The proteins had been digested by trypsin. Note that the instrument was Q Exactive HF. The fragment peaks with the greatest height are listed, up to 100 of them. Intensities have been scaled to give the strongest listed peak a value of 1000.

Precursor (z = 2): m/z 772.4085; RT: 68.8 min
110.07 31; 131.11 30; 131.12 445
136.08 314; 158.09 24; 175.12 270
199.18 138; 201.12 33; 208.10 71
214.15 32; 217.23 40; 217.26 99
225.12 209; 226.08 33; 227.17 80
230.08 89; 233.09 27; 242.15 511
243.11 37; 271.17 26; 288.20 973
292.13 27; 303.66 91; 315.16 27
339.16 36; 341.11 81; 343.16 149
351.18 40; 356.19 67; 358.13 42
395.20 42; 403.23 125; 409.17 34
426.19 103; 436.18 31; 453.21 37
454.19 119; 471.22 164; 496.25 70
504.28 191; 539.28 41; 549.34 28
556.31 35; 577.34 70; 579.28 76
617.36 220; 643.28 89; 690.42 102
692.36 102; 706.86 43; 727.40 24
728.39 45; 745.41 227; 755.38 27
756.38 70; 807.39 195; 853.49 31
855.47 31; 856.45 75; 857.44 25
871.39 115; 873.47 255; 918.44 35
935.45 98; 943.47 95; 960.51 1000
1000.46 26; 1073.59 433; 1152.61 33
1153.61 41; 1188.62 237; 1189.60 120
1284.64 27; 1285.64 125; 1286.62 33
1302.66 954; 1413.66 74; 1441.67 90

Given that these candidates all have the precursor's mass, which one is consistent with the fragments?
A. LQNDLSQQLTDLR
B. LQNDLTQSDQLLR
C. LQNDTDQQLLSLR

Answer: A, LQNDLSQQLTDLR. The matched b and y ions number 14 for A, 9 for B and 8 for C.

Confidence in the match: 99%
Fragment annotation:
| m/z | ion |
|---|---|
| 158.09 | y1-NH3 |
| 175.12 | y1 |
| 201.12 | int LS |
| 214.15 | a2 |
| 225.12 | b2-NH3 |
| 230.08 | int ND |
| 242.15 | b2 |
| 243.11 | int QN |
| 271.17 | y2-NH3 |
| 288.20 | y2 |
| 339.16 | b3-NH3 |
| 343.16 | int NDL |
| 356.19 | b3 |
| 358.13 | int QND |
| 403.23 | y3 |
| 453.21 | b4-H2O |
| 454.19 | b4-NH3 |
| 471.22 | b4 |
| 504.28 | y4 |
| 617.36 | y5 |
| 706.86 | y12-H2O^2 |
| 727.40 | y6-H2O |
| 728.39 | y6-NH3 |
| 745.41 | y6 |
| 855.47 | y7-H2O |
| 856.45 | y7-NH3 |
| 873.47 | y7 |
| 943.47 | y8-NH3 |
| 960.51 | y8 |
| 1073.59 | y9 |
| 1188.62 | y10 |
| 1284.64 | y11-H2O |
| 1285.64 | y11-NH3 |
| 1302.66 | y11 |